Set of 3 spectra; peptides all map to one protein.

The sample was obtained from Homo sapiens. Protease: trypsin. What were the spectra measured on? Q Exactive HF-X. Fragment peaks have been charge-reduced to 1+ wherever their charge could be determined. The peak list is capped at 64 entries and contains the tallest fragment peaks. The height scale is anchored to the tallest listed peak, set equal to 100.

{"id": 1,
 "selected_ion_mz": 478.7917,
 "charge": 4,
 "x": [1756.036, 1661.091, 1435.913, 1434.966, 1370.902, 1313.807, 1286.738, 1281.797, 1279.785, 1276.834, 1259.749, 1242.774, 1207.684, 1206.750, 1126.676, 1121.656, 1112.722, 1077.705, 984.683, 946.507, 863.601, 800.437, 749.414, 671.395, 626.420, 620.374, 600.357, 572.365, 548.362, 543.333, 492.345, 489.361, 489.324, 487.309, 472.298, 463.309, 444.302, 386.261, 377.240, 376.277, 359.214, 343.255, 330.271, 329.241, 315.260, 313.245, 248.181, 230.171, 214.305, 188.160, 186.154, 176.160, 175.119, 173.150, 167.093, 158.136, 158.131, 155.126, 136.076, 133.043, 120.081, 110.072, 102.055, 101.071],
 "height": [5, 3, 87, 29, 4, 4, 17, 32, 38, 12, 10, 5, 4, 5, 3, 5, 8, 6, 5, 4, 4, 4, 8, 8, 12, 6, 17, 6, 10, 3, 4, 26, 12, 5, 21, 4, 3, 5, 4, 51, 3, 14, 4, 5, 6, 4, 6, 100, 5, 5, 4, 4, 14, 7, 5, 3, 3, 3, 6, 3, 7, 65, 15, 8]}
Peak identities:
- 376.277: y1+ +K[+229.1629]
- 489.361: y2+ +L
- 626.420: y3+ +H
- 492.345: y4++ +K[+229.1629]
- 1112.722: y5+ +E
- 343.255: b1+ +[+229.1629]-L
- 472.298: b2+ +E
- 600.357: b3+ +Q
- 671.395: b4+ +A
- 800.437: b5+ +E
- 1286.738: b7+ +EK[+229.1629]
- 315.260: a1+
- 444.302: a2+
- 572.365: a3+
- 101.071: Imm-Q
- 102.055: Imm-E
- 110.072: Imm-H
- 230.171: whole tag
Best hit: [+229.1629]-LEQAEEK[+229.1629]HLK[+229.1629]
Posterior probability: 0.99

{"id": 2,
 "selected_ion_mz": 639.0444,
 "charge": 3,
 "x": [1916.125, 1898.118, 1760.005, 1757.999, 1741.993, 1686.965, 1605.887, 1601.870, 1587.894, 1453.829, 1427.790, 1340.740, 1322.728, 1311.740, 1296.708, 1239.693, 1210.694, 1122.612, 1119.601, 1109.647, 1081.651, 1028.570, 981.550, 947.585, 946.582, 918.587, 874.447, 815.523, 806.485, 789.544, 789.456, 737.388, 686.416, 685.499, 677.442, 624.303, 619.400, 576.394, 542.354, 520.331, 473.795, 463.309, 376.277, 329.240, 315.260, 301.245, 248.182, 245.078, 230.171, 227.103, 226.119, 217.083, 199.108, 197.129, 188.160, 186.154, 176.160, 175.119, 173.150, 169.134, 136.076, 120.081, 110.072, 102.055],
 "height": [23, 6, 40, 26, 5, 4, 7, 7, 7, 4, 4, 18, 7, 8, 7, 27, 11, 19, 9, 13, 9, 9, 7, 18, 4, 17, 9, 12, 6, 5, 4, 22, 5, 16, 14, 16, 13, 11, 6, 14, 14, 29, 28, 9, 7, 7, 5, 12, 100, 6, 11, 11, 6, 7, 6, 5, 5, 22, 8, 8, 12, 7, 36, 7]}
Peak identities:
- 376.277: y1+ +K[+229.1629]
- 463.309: y2+ +S
- 576.394: y3+ +L
- 677.442: y4+ +T
- 806.485: y5+ +E
- 329.240: b1+ +[+229.1629]-V
- 946.582: b4+ +K[+229.1629]ME
- 473.795: b4++
- 1109.647: b5+ +Y
- 789.456: y5-NH3+
- 301.245: a1+
- 789.544: a3+
- 918.587: a4+
- 1081.651: a5+
- 102.055: Imm-E
- 136.076: Imm-Y
- 230.171: whole tag
Best hit: [+229.1629]-VK[+229.1629]MEYETLSK[+229.1629]
Posterior probability: 0.99

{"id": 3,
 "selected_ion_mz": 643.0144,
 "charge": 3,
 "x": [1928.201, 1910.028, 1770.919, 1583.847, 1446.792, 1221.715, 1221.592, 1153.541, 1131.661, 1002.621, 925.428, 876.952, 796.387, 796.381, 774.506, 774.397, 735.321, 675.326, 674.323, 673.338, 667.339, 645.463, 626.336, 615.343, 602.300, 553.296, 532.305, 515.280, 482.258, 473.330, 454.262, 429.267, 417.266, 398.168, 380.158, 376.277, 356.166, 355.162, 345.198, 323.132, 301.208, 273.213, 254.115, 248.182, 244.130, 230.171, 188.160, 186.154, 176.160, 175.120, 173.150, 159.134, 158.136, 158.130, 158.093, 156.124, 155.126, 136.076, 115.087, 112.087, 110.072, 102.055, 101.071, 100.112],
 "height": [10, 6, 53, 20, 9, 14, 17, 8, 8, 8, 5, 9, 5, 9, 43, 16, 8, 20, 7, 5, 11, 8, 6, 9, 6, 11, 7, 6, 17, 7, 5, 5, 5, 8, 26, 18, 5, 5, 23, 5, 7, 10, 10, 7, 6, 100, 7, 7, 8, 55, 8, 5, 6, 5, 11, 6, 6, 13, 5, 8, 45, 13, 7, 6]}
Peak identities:
- 175.120: y1+ +R
- 645.463: y3+ +LK[+229.1629]
- 774.506: y4+ +E
- 1002.621: y6+ +LD
- 1131.661: y7+ +E
- 345.198: b1+ +[+229.1629]-D
- 482.258: b2+ +H
- 553.296: b3+ +A
- 667.339: b4+ +N
- 796.381: b5+ +E
- 925.428: b6+ +E
- 1153.541: b8+ +LD
- 158.093: y1-NH3+
- 454.262: a2+
- 102.055: Imm-E
- 110.072: Imm-H
- 112.087: Imm-R-NH3
- 230.171: whole tag
Best hit: [+229.1629]-DHANEELDELK[+229.1629]R
Posterior probability: 0.99

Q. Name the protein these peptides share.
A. Golgin subfamily B member 1 (GOLGB1, Q14789).